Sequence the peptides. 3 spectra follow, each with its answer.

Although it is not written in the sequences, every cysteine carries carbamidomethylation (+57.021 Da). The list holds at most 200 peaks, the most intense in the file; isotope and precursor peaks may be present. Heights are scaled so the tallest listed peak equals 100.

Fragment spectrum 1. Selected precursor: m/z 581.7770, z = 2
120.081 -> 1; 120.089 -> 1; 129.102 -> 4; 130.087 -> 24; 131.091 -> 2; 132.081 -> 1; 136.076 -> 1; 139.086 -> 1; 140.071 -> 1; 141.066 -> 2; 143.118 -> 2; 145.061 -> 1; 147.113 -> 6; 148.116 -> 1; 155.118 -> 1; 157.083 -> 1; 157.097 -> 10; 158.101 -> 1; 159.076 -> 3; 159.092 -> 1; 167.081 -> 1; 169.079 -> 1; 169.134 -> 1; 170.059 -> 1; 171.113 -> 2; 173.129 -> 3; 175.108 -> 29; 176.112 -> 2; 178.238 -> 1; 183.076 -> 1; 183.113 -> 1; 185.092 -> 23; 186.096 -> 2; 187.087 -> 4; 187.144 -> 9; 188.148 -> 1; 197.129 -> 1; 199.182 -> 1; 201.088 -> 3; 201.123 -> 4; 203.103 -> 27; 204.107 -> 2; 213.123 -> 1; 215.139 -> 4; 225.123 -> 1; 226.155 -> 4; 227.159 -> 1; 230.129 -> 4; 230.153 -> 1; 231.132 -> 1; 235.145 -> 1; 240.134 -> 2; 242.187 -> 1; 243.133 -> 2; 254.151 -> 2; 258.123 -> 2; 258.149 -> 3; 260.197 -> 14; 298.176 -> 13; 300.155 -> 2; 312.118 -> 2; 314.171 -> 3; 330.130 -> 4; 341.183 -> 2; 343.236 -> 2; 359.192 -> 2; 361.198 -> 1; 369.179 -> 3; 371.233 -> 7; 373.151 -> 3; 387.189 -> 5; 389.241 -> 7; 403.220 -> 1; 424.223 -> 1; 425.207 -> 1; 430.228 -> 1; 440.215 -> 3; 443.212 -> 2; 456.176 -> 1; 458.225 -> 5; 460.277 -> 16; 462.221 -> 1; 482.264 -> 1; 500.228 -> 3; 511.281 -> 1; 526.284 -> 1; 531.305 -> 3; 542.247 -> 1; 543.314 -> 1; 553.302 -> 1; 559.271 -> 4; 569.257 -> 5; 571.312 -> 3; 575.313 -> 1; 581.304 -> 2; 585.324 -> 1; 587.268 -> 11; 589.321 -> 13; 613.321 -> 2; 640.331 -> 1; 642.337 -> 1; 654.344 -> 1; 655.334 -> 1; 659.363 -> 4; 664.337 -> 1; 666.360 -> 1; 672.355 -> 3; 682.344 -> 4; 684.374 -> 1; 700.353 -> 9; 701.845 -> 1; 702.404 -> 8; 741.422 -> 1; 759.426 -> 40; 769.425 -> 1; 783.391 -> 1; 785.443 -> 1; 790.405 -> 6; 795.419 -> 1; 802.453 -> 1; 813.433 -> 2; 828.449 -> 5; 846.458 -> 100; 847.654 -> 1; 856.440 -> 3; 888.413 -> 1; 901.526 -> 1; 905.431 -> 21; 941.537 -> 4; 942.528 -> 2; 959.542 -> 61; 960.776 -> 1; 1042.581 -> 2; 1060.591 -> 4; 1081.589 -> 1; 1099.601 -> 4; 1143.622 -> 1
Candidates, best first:
1. AWDMQAVWR: 90%
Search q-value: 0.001
Protein's organism: Trichoplusia ni
Labelled peaks: 159.092 imm. W | 230.129 a2+ | 231.132 a2+ M+1 | 258.123 b2+ | 361.198 y2+ | 373.151 b3+ | 387.189 y6-NH3++ | 531.305 y4+ | 642.337 y5-NH3+ | 659.363 y5+ | 790.405 y6+ | 888.413 y7-NH3+ | 905.431 y7+

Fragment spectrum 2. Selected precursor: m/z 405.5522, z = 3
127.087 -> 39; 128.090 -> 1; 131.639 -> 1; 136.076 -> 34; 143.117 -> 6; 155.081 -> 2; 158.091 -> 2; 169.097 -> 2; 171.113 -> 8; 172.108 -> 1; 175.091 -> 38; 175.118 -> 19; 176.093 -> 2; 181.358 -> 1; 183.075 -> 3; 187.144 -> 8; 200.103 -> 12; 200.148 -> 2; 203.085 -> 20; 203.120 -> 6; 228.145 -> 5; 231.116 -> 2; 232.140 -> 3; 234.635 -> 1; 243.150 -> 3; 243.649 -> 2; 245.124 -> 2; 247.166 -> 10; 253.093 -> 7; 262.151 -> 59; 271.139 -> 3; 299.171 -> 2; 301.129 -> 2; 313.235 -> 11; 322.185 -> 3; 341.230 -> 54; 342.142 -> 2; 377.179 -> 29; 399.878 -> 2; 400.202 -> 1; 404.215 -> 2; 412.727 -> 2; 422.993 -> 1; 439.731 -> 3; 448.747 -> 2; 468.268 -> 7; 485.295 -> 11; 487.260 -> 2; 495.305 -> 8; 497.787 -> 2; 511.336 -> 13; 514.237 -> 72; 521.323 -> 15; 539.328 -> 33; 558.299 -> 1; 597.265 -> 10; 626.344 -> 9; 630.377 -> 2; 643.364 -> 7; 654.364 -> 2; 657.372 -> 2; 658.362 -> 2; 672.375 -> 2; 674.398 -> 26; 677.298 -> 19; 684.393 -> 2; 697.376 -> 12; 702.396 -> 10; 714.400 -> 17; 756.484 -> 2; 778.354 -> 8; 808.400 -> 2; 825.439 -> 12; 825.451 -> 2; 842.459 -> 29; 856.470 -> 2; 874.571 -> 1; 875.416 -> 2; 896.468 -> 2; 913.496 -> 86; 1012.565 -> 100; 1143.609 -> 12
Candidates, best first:
1. AMVAQASAPGRR: 99%
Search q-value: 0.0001
Labelled peaks: 127.087 PG-CO internal | 128.090 PG-CO internal M+1 | 143.117 VA-CO internal | 155.081 PG internal | 158.091 y1-NH3+ | 169.097 AP internal | 171.113 VA internal | 172.108 AQ-CO internal | 175.091 a2+ | 175.118 y1+ | 176.093 a2+ M+1 | 200.103 AQ internal | 203.085 b2+ | 203.120 MV-CO internal | 231.116 MV internal | 234.635 y4-NH3++ | 243.150 y4++ | 243.649 y4++ M+1 | 271.139 AQA internal | 299.171 VAQ internal | 322.185 y6++ | 399.878 parent-NH3+++ | 412.727 y8-H2O++ | 468.268 y4-NH3+ | 485.295 y4+ | 643.364 y6+ | 697.376 y7-NH3+ | 714.400 y7+ | 825.439 y8-NH3+ | 842.459 y8+ | 896.468 y9-NH3+ | 913.496 y9+ | 1012.565 y10+ | 1143.609 y11+

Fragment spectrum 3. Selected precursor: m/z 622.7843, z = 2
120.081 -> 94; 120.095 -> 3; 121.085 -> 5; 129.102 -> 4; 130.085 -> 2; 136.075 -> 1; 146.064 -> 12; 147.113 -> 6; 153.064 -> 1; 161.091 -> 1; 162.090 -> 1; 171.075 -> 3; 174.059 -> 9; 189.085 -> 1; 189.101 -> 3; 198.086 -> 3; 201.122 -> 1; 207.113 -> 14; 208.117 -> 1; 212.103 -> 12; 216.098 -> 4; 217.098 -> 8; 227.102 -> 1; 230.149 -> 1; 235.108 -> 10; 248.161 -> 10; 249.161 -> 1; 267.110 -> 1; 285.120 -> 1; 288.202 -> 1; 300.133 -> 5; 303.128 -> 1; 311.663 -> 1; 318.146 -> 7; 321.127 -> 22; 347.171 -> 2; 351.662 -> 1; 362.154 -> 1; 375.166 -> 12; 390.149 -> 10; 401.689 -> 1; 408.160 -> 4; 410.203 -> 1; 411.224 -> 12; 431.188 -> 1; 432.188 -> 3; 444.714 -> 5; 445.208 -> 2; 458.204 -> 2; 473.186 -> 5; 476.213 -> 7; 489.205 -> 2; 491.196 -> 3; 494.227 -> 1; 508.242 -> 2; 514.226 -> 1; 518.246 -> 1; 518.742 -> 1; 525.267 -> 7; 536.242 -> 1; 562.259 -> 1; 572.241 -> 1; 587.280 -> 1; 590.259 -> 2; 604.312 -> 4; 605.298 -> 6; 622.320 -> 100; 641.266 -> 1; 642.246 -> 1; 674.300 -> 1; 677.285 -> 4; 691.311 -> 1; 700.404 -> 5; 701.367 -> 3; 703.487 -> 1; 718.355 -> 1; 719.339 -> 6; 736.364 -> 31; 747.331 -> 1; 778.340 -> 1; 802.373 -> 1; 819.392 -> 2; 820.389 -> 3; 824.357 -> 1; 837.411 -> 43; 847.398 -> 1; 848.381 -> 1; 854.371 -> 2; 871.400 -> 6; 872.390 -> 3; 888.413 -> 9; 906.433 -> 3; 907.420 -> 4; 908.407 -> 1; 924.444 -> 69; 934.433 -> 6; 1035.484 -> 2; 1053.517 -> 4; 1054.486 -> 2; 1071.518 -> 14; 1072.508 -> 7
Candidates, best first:
1. (ac)-MFSTNPNYTK: 99%
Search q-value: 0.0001
Labelled peaks: 120.081 imm. F | 121.085 imm. F M+1 | 129.102 y1-H2O+ | 130.085 y1-NH3+ | 136.075 imm. Y | 146.064 a1+ | 147.113 y1+ | 174.059 b1+ | 198.086 TN-H2O internal | 207.113 FS-CO internal | 208.117 FS-CO internal M+1 | 212.103 NP internal | 216.098 TN internal | 217.098 FS-H2O internal | 230.149 y2-H2O+ | 235.108 FS internal | 248.161 y2+ | 285.120 STN-H2O internal | 303.128 STN internal | 311.663 y5++ | 321.127 b2+ | 375.166 PNY internal | 390.149 b3-H2O+ | 408.160 b3+ | 410.203 y7-H2O++ | 411.224 y3+ | 476.213 PNYT internal | 491.196 b4-H2O+ | 508.242 y4-NH3+ | 525.267 y4+ | 604.312 y5-H2O+ | 605.298 y5-NH3+ | 718.355 y6-H2O+ | 719.339 y6-NH3+ | 736.364 y6+ | 819.392 y7-H2O+ | 820.389 y7-NH3+ | 837.411 y7+ | 906.433 y8-H2O+ | 907.420 y8-NH3+ | 924.444 y8+ | 1054.486 y9-NH3+ | 1071.518 y9+

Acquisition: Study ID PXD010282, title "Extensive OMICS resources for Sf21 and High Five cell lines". Species listed for the study: Spodoptera frugiperda and Trichoplusia ni. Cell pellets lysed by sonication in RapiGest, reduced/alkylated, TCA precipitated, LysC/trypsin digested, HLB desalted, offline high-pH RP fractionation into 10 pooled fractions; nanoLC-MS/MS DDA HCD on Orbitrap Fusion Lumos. The peptides come from proteins digested with trypsin. Fragments with a clear isotope pattern were recalculated as singly charged ions.